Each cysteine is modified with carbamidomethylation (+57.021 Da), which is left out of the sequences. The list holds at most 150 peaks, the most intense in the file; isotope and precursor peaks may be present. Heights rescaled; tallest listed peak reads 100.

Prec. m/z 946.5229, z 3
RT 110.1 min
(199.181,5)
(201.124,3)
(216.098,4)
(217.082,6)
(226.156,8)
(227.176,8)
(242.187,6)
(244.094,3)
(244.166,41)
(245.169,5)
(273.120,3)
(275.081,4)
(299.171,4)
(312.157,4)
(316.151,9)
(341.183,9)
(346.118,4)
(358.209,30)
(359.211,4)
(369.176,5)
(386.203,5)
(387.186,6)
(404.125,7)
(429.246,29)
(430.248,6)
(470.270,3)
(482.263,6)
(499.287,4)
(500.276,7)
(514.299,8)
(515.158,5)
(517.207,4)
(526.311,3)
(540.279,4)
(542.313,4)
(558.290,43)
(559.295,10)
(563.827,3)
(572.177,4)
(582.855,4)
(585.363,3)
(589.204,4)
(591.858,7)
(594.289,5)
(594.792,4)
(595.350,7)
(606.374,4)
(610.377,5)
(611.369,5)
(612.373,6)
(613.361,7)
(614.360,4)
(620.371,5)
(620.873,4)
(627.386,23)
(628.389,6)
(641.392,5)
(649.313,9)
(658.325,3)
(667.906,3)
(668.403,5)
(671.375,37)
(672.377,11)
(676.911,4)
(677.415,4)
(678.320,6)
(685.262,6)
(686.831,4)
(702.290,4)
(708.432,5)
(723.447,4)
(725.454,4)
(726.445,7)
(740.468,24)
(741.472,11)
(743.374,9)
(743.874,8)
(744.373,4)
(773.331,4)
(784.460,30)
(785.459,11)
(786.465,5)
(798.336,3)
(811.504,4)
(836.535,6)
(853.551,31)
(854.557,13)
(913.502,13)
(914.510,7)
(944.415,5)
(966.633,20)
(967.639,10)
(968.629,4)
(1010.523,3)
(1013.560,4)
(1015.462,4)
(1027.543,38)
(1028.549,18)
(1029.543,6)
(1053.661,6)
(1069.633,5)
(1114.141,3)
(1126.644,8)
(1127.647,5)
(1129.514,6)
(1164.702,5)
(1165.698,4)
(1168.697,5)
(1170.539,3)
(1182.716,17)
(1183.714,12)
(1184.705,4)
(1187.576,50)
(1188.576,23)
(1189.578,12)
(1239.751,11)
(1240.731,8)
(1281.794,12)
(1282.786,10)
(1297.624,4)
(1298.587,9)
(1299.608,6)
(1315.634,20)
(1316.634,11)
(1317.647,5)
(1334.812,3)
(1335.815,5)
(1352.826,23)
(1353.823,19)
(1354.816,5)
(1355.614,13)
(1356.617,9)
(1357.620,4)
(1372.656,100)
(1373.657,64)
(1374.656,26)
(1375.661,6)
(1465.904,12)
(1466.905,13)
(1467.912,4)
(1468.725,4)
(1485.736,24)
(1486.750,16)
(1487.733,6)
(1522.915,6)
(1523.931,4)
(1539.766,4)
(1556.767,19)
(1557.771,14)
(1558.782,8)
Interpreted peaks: LL-CO internal at 199.181, LS internal at 201.124, NT internal at 216.098, SE internal at 217.082, y2-H2O+ at 226.156, LL internal at 227.176, b2+ at 242.187, NE internal at 244.094, y2+ at 244.166, y2+ isotope at 245.169, NTG internal at 273.120, CN internal at 275.081, LGQ internal at 299.171, SEV internal at 316.151, y3-NH3+ at 341.183, GQC internal at 346.118, y3+ at 358.209, y3+ isotope at 359.211, NTGL internal at 386.203, SEVA internal at 387.186, CNE internal at 404.125, y4+ at 429.246, y4+ isotope at 430.248, b5+ at 514.299, CNEL internal at 517.207, y5-H2O+ at 540.279, y5+ at 558.290, y5+ isotope at 559.295, b11-H2O++ at 582.855, b11++ at 591.858, y10++ at 594.289, y10++ isotope at 594.792, b6+ at 627.386, b6+ isotope at 628.389, b12++ at 641.392, y11-H2O++ at 649.313, y11++ at 658.325, b13-H2O++ at 667.906, b13-NH3++ at 668.403, y6+ at 671.375, y6+ isotope at 672.377, b13++ at 676.911, b13++ isotope at 677.415, y12-NH3++ at 678.320, y12++ at 686.831, b7-NH3+ at 723.447, b7+ at 740.468, b7+ isotope at 741.472, y13++ at 743.374, y13++ isotope at 743.874, y13++ 2nd isotope at 744.373, y7+ at 784.460, y7+ isotope at 785.459, y7+ 2nd isotope at 786.465, b8-NH3+ at 836.535, b8+ at 853.551, b8+ isotope at 854.557, y8+ at 913.502, y8+ isotope at 914.510, b9+ at 966.633, b9+ isotope at 967.639, y9-NH3+ at 1010.523, y9+ at 1027.543, y9+ isotope at 1028.549, b10+ at 1053.661, b11-H2O+ at 1164.702, b11-H2O+ isotope at 1165.698, y10-NH3+ at 1170.539, b11+ at 1182.716, b11+ isotope at 1183.714, y10+ at 1187.576, y10+ isotope at 1188.576, y10+ 2nd isotope at 1189.578, b12+ at 1281.794, y11-H2O+ at 1297.624, y11+ at 1315.634, y11+ isotope at 1316.634, y11+ 2nd isotope at 1317.647, b13-H2O+ at 1334.812, b13-H2O+ isotope at 1335.815, b13+ at 1352.826, b13+ isotope at 1353.823, b13+ 2nd isotope at 1354.816, y12-NH3+ at 1355.614, y12-NH3+ isotope at 1356.617, y12-NH3+ 2nd isotope at 1357.620, y12+ at 1372.656, y12+ isotope at 1373.657, y12+ 2nd isotope at 1374.656, y12+ 3rd isotope at 1375.661, b14+ at 1465.904, b14+ isotope at 1466.905, b14+ 2nd isotope at 1467.912, y13-NH3+ at 1468.725, y13+ at 1485.736, y13+ isotope at 1486.750, b15+ at 1522.915, b15+ isotope at 1523.931, y14-NH3+ at 1539.766, y14+ at 1556.767, y14+ isotope at 1557.771, y14+ 2nd isotope at 1558.782
Putative IDs:
1) LKNTGLLLLSEVALGQCNELLEANPK - 99%
PTMs: only the fixed ones
Precursor error: +3.5 ppm
Matched intensity: 84%
Measured neutral mass: 2836.547 Da
Order not fixed by the main ion series: L1-K2, N3-G5, P25-K26

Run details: The sample derives from Homo sapiens. Digestion of the proteins employed trypsin. Note that fragmentation was by HCD.